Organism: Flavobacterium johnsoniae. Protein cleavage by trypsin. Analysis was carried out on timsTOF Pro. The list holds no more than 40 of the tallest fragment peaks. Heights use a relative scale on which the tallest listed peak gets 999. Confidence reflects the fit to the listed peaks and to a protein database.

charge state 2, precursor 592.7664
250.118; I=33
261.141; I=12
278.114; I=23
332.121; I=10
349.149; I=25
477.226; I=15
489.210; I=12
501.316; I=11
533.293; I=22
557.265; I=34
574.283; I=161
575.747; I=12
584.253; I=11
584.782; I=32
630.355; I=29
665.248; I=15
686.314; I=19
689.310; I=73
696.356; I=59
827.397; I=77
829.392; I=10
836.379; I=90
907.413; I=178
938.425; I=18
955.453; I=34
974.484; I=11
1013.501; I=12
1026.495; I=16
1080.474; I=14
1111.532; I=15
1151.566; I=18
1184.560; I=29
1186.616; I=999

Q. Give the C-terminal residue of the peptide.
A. K (lysine).

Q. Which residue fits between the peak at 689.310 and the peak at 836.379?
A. The interval measures 147.069 and matches phenylalanine (F), residue mass 147.068.

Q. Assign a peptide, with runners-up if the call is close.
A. NYAFDPSENK [99%]

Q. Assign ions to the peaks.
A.
477.226 → y4+
574.283 → y5+
689.310 → y6+
836.379 → y7+
907.413 → y8+
278.114 → b2+
349.149 → b3+
332.121 → b3-NH3+
250.118 → a2+
584.253 → precursor-NH3++